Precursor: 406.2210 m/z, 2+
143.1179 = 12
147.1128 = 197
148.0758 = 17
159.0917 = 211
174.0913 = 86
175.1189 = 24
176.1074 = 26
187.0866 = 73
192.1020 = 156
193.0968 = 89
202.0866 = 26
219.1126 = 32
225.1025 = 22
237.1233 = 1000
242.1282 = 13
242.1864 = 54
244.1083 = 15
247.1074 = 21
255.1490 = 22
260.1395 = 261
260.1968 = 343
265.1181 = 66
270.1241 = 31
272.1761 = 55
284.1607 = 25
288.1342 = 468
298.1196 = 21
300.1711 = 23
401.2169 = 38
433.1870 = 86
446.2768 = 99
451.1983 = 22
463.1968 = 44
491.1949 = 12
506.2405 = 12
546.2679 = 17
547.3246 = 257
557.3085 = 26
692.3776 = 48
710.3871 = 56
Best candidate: MGVYTLK
Match confidence: 0.85
PTMs: none; Elemental formula: C37H62N8O10S; Precursor mass error: -4.3 ppm; Share of listed intensity explained: 36%; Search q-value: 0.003; Protein's organism: Equus caballus; Measured neutral mass: 810.427 Da; Residues the ladder does not order: M1-V3
What each peak is:
- 147.1128: y1
- 242.1864: y2-H2O
- 260.1395: a3
- 260.1968: y2
- 270.1241: b3-H2O
- 288.1342: b3
- 433.1870: b4-H2O
- 451.1983: b4

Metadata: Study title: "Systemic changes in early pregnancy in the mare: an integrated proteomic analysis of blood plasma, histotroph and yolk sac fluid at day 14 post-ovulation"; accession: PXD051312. The specimen is from Equus caballus. Peptides were generated by digestion with trypsin. Fragmentation used: HCD.